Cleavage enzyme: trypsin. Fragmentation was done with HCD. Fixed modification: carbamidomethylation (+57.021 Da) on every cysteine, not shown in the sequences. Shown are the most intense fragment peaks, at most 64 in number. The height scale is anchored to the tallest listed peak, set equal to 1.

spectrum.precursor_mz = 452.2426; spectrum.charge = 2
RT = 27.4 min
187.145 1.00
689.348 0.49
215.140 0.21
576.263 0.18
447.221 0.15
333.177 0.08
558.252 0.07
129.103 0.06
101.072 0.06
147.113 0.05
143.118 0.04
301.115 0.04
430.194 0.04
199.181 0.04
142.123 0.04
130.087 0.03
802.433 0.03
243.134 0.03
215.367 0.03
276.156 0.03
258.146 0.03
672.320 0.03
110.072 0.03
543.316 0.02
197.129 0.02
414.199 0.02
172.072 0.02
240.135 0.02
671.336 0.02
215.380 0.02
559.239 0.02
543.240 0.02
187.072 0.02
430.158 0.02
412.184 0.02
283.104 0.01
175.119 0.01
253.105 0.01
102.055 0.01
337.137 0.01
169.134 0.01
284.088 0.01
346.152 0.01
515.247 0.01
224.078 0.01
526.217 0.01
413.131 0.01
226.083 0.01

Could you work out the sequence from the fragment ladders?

Taking the precursor at m/z 452.2426 with its charge of 2+, we get a neutral mass of 902.471 Da.

Here is the y series, read from the C-terminus and starting from water plus a proton (19.018):
y1 147.113: +128.095 = K
y2 276.156: +129.043 = E
y3 333.177: +57.021 = G
y4 447.221: +114.044 = N
y5 576.263: +129.042 = E
y6 689.348: +113.085 = L/I
y7 802.433: +113.085 = L/I
Gap between the last y ion and the whole peptide (MH+): 101.04 = T

Answer: the peptide is TLIENGEK, with calculated mass 902.471 Da. The mass differences alone cannot distinguish L from I.

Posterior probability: 0.99
Identified fragments: 187.145 is a2; 689.348 is y6; 215.140 is b2; 576.263 is y5; 447.221 is y4; 333.177 is y3; 558.252 is y5-H2O; 129.103 is y1-H2O; 147.113 is y1; 301.115 is internal ENG; 430.194 is y4-NH3; 130.087 is y1-NH3; 802.433 is y7; 243.134 is internal IE; 276.156 is y2; 258.146 is y2-H2O; 672.320 is y6-NH3; 197.129 is b2-H2O; 414.199 is internal IENG; 172.072 is internal NG; 671.336 is y6-H2O; 559.239 is y5-NH3; 187.072 is internal GE; 430.158 is internal ENGE; 283.104 is internal ENG-H2O; 102.055 is imm E